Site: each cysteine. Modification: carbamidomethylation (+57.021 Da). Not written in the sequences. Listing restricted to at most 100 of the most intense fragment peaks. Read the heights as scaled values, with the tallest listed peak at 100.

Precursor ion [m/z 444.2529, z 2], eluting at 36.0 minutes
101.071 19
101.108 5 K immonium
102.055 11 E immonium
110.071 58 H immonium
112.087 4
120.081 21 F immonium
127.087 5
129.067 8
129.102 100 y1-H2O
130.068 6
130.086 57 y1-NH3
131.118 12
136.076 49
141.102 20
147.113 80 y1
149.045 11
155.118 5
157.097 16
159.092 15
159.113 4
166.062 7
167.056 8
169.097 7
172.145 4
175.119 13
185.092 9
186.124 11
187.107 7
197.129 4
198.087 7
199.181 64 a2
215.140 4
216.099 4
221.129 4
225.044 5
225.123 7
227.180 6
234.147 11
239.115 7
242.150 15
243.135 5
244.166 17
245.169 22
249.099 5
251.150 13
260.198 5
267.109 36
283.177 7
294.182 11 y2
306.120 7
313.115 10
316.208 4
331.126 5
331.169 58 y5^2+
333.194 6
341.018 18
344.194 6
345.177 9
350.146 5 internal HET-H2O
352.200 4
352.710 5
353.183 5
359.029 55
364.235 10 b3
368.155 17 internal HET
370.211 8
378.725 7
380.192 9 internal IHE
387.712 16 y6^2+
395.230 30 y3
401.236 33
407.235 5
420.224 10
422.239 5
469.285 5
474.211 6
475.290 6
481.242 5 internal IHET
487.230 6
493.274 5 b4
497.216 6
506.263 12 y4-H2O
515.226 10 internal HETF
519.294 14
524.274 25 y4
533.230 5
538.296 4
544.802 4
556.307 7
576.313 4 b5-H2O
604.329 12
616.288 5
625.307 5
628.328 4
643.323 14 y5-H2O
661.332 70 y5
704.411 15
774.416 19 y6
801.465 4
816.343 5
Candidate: IIHETFK
P(correct): 99%
Competing matches: none
PTMs: none | Chemical formula: C42H66N10O11 | Precursor mass error: -0.0 ppm | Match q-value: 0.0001 | Protein match: Uncharacterized protein (e96h0303, Q402D2) | Taxon: Bombyx mori | Precursor neutral mass: 886.491 Da | Order not fixed by the main ion series: none

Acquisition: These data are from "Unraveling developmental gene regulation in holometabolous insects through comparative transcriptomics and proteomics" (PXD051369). This one is from Bombyx mori. Conditions of this sample: material: whole animal; time: egg, freshly laid (white); stage: egg. Enzymatic digestion was performed using trypsin. Mass spectrometer: Orbitrap Exploris 480. Fragmentation method: HCD.